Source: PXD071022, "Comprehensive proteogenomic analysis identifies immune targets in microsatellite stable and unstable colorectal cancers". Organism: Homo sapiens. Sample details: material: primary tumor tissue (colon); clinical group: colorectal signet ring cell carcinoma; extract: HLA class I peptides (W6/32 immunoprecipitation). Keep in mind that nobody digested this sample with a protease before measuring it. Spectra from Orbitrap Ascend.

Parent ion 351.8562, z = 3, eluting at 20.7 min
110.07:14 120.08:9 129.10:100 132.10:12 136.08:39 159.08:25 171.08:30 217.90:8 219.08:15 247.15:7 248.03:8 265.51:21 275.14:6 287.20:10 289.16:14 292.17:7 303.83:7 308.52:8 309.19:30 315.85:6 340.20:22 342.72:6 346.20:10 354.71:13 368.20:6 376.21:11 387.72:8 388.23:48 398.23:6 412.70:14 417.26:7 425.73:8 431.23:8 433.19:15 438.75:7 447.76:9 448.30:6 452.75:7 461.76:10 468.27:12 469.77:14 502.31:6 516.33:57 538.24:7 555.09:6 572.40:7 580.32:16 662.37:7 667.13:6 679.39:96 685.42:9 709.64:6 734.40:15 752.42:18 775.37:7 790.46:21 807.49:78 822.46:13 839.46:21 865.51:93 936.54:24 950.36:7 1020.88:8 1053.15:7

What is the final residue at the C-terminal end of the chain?
Residue: valine (V).

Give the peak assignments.
  388.23 y3 +NRV
  516.33 y4 +K
  679.39 y5 +Y
  340.20 y5++
  807.49 y6 +K
  469.77 y7++ +M
  538.24 b4
  662.37 y5-NH3
  790.46 y6-NH3
  219.08 a2
  136.08 imm Y

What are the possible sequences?
DMKYKNRV (confidence 0.99)

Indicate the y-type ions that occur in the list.
y3, y4, y5, y6 and y7.

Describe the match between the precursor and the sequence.
Calculated m/z: 351.8552; error: +2.9 ppm.